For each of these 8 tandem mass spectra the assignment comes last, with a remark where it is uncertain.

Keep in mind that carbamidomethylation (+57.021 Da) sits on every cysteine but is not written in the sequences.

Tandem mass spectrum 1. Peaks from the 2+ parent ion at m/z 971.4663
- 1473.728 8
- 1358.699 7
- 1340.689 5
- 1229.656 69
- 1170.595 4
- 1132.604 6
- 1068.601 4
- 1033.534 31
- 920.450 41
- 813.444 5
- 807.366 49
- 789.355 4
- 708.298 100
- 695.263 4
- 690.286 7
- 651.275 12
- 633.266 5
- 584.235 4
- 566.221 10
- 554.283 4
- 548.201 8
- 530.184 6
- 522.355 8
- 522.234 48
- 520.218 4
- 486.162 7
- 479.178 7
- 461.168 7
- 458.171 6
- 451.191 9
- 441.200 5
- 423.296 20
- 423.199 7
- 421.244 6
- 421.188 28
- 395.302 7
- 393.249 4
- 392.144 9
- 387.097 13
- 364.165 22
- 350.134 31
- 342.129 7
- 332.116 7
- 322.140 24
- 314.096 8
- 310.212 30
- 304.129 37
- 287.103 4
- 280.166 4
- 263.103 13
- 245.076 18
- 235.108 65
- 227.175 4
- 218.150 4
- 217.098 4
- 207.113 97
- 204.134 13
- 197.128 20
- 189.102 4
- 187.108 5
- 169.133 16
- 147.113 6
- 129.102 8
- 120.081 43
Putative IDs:
#1 SFSFDEPVLLVGETGCGK (confidence 99%)
Observed mass: 1940.918 Da
Assignments:
Imm-F 120.08
y1-H2O 129.10
y1 147.11
internal PV-CO 169.13
y2-NH3 187.11
internal PV 197.13
y2 204.13
a2 207.11
b2-H2O 217.10
internal LL 227.18
b2 235.11
internal DE 245.08
internal FD 263.10
b3-H2O 304.13
internal PVL 310.21
b3 322.14
internal DEP 342.13
internal SFD 350.13
y3 364.17
internal FDE 392.14
y4 421.19
internal PVLL 423.30
internal DEPV 441.20
internal SFDE 479.18
y5 522.23
b5-H2O 566.22
b5 584.24
y6-H2O 633.27
y6 651.28
y7-H2O 690.29
b6-H2O 695.26
y7 708.30
y8-H2O 789.36
y8 807.37
y9 920.45
y10 1033.53
y11 1132.60
y12 1229.66
y13-H2O 1340.69
y13 1358.70
y14 1473.73

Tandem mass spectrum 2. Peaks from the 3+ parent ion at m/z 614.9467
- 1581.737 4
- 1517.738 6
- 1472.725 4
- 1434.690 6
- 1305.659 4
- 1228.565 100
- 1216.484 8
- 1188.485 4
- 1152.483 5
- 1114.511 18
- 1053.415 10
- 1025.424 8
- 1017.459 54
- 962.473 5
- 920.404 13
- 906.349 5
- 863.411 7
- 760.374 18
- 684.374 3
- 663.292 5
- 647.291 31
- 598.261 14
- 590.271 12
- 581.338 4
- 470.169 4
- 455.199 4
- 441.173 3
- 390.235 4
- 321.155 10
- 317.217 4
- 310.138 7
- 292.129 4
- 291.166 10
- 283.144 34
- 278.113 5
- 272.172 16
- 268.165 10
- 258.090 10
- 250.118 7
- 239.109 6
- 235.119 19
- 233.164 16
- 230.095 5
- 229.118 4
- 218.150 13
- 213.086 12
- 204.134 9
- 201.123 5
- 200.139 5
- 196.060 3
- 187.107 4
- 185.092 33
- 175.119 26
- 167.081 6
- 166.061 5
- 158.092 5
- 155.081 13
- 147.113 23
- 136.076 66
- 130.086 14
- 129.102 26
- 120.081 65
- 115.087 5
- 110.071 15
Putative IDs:
#1 FYPHTHNM[Oxidation]DGFYVAK (confidence 90%)
Observed mass: 1841.818 Da
Assignments:
Imm-H 110.07
Imm-F 120.08
y1-H2O 129.10
y1-NH3 130.09
Imm-Y 136.08
y1 147.11
y2-H2O 200.14
y2-NH3 201.12
y2 218.15
a2 283.14
y3 317.22
y10-H2O++ 590.27
y6 684.37
b10-CH4SO 1152.48
a10 1188.49
b10 1216.48

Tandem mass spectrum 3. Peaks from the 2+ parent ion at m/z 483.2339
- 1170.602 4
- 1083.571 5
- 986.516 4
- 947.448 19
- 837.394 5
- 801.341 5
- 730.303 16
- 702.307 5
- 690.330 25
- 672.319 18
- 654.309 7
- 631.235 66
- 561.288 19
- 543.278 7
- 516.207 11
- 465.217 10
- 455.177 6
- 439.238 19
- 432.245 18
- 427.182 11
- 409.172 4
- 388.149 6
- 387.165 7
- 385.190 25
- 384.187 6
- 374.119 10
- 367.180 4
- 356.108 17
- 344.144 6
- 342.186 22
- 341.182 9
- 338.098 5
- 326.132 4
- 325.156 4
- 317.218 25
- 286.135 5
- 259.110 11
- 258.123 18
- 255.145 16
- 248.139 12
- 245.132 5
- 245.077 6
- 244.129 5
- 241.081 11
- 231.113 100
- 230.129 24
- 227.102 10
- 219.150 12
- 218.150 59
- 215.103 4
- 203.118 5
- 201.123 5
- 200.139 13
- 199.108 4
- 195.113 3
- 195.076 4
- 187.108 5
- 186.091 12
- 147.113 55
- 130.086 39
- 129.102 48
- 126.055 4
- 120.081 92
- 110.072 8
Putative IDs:
#1 QFEEDVAK (confidence 99%)
Observed mass: 964.453 Da
Assignments:
Imm-F 120.08
y1-H2O 129.10
y1-NH3 130.09
y1 147.11
internal DV-CO 187.11
y2-H2O 200.14
y2-NH3 201.12
internal DV 215.10
y2 218.15
internal ED 245.08
a2 248.14
b2-H2O 258.12
b2-NH3 259.11
y3 317.22
internal EDV-H2O 326.13
internal EDV 344.14
internal EED-H2O 356.11
internal EED 374.12
b3-H2O 387.17
b3-NH3 388.15
y4 432.25
b4-H2O 516.21
y5-H2O 543.28
y5 561.29
b5-H2O 631.24
y6-H2O 672.32
y6 690.33
b6-H2O 730.30
b7-H2O 801.34
y7 837.39

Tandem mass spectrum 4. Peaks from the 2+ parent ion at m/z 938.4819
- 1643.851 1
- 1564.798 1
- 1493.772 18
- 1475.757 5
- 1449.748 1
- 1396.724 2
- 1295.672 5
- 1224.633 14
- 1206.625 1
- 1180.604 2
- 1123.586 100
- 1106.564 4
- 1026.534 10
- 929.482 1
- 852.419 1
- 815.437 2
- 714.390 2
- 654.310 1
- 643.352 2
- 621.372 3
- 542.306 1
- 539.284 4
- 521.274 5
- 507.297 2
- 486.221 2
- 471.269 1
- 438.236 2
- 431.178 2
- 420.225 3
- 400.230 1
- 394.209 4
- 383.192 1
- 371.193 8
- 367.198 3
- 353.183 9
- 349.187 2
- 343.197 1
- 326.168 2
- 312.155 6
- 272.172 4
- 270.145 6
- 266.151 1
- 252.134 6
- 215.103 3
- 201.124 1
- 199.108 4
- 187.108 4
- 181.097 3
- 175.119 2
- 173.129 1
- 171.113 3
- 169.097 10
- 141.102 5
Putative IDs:
#1 DVPAPTATPPNTATAAQPR (confidence 99%)
Observed mass: 1874.949 Da
Assignments:
internal PA-CO 141.10
internal PA 169.10
internal PT-CO 171.11
y1 175.12
internal PT-H2O 181.10
a2 187.11
internal PT 199.11
b2 215.10
internal APT-H2O 252.13
internal PAP 266.15
internal APT 270.15
y2 272.17
b3 312.16
internal PAPT 367.20
internal PTAT 371.19
b4 383.19
y3 400.23
internal PAPTA 438.24
y4 471.27
internal PAPTAT 539.28
y5 542.31
y6 643.35
y7 714.39
y8 815.44
y9 929.48
y10 1026.53
y11-NH3 1106.56
y11 1123.59
y12-H2O 1206.63
y12 1224.63
y13 1295.67
y14 1396.72
y15-H2O 1475.76
y15 1493.77
y16 1564.80
y17-H2O 1643.85

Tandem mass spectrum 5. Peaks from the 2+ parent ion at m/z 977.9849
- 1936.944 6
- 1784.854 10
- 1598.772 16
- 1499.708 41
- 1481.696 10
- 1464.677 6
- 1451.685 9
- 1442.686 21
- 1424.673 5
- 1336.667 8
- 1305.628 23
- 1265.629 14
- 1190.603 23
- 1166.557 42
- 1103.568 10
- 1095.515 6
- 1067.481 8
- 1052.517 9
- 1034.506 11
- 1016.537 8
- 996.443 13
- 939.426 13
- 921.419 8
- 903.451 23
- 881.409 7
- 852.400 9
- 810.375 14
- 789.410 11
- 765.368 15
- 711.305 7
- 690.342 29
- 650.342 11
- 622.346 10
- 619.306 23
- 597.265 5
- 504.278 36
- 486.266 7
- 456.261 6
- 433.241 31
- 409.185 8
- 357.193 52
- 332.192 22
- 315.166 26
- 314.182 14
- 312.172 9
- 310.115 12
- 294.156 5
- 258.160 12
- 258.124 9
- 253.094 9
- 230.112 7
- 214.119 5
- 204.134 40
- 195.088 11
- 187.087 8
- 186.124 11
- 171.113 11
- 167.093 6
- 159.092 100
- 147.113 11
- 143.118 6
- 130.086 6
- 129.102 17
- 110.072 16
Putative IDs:
#1 VAWVGHDSSINVADATQGK (confidence 99%)
Protein's organism: Spodoptera frugiperda; Observed mass: 1953.955 Da
Assignments:
Imm-H 110.07
y1-H2O 129.10
y1-NH3 130.09
a2 143.12
y1 147.11
Imm-W 159.09
internal GH-CO 167.09
b2 171.11
y2-H2O 186.12
internal GH 195.09
y2 204.13
internal NV 214.12
internal TQ 230.11
internal HD 253.09
internal AW 258.12
internal VGH 294.16
internal GHD 310.12
y3-H2O 314.18
y3-NH3 315.17
y3 332.19
b3 357.19
internal VGHD 409.19
y4 433.24
b4 456.26
y5-H2O 486.27
y5 504.28
y6 619.31
a6 622.35
b6 650.34
y7 690.34
b7 765.37
y8 789.41
b8 852.40
y9 903.45
b9-H2O 921.42
b9 939.43
y10 1016.54
b10-H2O 1034.51
b10 1052.52
y11 1103.57
b11 1166.56
y12 1190.60
b12 1265.63
y13 1305.63
b13 1336.67
y14-H2O 1424.67
y14 1442.69
b14 1451.69
y15-H2O 1481.70
y15 1499.71
y16 1598.77
y17 1784.85

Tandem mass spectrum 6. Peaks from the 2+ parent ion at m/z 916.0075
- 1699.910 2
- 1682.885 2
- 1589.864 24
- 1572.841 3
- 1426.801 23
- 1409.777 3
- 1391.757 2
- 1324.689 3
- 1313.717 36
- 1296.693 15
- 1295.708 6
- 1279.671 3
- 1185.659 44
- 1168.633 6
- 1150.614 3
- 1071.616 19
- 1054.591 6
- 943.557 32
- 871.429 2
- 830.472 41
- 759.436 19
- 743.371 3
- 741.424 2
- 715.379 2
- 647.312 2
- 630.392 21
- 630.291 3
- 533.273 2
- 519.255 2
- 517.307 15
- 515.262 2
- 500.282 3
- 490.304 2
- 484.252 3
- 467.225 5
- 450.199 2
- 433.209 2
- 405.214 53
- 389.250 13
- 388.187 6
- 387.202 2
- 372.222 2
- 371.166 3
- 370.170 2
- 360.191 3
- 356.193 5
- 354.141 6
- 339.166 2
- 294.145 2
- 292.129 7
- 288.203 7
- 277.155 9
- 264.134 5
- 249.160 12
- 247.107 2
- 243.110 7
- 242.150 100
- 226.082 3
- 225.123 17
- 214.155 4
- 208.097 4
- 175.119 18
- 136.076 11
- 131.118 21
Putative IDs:
#1 IQYLQNQLAELQTIR (confidence 99%)
Protein's organism: Spodoptera frugiperda; Observed mass: 1830.000 Da
Assignments:
Imm-Y 136.08
y1 175.12
a2 214.16
b2-NH3 225.12
b2 242.15
internal QN 243.11
internal YL-CO 249.16
internal QY-CO 264.13
internal YL 277.16
y2 288.20
internal QY 292.13
internal LQN 356.19
internal QNQ 371.17
y3-NH3 372.22
b3-H2O 387.20
b3-NH3 388.19
y3 389.25
b3 405.21
internal LQNQ 484.25
b4-H2O 500.28
y4 517.31
internal YLQN 519.26
internal QYLQ 533.27
y5 630.39
y6-H2O 741.42
b6-NH3 743.37
y6 759.44
y7 830.47
b7-NH3 871.43
y8 943.56
y9-NH3 1054.59
y9 1071.62
y10-NH3 1168.63
y10 1185.66
y11-H2O 1295.71
b11-H2O 1296.69
y11 1313.72
y12-NH3 1409.78
y12 1426.80
y13-NH3 1572.84
y13 1589.86
y14-H2O 1699.91

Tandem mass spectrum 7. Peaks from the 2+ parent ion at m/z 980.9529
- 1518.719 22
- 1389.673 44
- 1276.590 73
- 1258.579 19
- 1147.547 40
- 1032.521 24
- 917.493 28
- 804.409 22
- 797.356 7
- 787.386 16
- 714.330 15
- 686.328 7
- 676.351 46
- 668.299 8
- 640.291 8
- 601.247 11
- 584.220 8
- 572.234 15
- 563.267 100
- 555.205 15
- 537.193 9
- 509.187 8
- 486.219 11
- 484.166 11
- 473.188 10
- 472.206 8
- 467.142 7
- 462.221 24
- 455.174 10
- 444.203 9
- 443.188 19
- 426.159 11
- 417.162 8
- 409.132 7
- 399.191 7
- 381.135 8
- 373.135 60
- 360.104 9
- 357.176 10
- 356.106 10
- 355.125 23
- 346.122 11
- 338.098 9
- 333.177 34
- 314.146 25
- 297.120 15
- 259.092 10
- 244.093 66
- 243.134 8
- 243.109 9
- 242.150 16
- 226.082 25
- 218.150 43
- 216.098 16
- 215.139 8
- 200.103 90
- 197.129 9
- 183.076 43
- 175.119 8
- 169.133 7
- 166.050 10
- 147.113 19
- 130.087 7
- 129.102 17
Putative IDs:
#1 AQNEEIEDDLQITEDAK (confidence 50%)
#2 AQNEEIEDDLQLTEDAK (confidence 50%)
The sequence fits with Ile and with Leu.
Observed mass: 1959.891 Da
Assignments (top candidate):
y1-H2O 129.10
y1-NH3 130.09
y1 147.11
b2-NH3 183.08
internal IT-H2O 197.13
b2 200.10
internal IT 215.14
internal NE-CO 216.10
y2 218.15
internal NE-H2O 226.08
internal LQ 242.15
internal QN 243.11
internal EI 243.13
internal NE 244.09
internal EE 259.09
b3-NH3 297.12
b3 314.15
y3 333.18
internal TED 346.12
internal NEE-H2O 355.13
internal DLQ 357.18
internal EDD 360.10
internal NEE 373.14
internal TEDA 417.16
b4-NH3 426.16
b4 443.19
y4 462.22
internal DDLQ 472.21
internal IEDD 473.19
internal NEEI 486.22
b5-NH3 555.21
y5 563.27
b5 572.23
y6 676.35
y7-NH3 787.39
y7 804.41
y8 917.49
y9 1032.52
y10 1147.55
y11-H2O 1258.58
y11 1276.59
y12 1389.67
y13 1518.72

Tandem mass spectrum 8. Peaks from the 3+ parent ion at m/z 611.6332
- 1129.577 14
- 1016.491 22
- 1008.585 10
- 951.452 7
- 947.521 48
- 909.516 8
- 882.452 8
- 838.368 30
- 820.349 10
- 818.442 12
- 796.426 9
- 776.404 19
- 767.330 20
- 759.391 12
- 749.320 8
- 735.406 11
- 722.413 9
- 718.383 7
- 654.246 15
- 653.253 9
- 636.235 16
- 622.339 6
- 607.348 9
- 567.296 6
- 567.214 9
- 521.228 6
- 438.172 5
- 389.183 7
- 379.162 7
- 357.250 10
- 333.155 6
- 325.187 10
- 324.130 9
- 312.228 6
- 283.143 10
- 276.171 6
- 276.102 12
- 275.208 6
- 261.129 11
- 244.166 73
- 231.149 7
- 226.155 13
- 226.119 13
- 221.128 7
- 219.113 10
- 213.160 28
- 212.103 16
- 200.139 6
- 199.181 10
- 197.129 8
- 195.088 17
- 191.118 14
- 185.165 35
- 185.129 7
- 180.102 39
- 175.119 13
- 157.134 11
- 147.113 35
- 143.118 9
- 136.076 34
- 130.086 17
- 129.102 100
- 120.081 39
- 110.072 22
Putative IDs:
#1 GHENESLALM[Oxidation]QSYLPK (confidence 99%)
Protein's organism: Spodoptera frugiperda; Observed mass: 1831.878 Da
Assignments:
Imm-H 110.07
y1-H2O 129.10
y1-NH3 130.09
Imm-Y 136.08
y1 147.11
b2 195.09
y2-H2O 226.16
y2 244.17
b3 324.13
y3 357.25
internal QSY 379.16
internal LM[Oxidation]Q 389.18
b4 438.17
b5 567.21
y5 607.35
b6-H2O 636.24
b6 654.25
y6-NH3 718.38
y6 735.41
b7-H2O 749.32
b7 767.33
y7-CH4SO 818.44
b8-H2O 820.35
b8 838.37
y7 882.45
b9 951.45

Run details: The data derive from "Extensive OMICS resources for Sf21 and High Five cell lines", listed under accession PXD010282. Species listed for the study: Spodoptera frugiperda and Trichoplusia ni. Cleaved with trypsin. Charge deconvolution was applied to those fragments whose charge was readable.